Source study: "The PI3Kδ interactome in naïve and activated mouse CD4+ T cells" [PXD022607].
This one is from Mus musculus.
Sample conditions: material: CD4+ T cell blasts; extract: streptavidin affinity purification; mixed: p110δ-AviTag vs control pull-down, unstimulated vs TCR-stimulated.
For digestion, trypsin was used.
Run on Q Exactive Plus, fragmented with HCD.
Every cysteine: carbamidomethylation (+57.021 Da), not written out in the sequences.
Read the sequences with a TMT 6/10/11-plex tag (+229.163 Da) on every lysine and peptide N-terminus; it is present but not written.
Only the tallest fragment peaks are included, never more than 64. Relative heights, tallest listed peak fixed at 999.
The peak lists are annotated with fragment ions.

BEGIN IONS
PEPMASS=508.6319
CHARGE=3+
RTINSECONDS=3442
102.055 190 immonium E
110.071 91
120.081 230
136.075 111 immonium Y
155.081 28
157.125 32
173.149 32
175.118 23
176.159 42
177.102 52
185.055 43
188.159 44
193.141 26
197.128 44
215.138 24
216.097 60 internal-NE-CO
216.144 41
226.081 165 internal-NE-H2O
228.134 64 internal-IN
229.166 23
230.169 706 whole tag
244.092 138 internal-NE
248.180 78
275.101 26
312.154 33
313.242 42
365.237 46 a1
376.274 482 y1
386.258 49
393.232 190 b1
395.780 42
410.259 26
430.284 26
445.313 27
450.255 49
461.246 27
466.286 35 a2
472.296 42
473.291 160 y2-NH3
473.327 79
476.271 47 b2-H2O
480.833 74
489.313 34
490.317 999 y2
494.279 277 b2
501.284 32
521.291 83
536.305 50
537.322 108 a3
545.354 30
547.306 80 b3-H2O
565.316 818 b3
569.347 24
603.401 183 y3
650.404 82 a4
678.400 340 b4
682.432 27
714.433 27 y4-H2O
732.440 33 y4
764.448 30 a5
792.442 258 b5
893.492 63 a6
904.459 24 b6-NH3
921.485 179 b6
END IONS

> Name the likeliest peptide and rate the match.
YTAINEINK
ID confidence: very strong, 99%

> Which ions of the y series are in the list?
y1, y2, y3 and y4.

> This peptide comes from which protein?
E3 ubiquitin-protein ligase RNF213 (Rnf213, E9Q555), residues 3355 to 3363.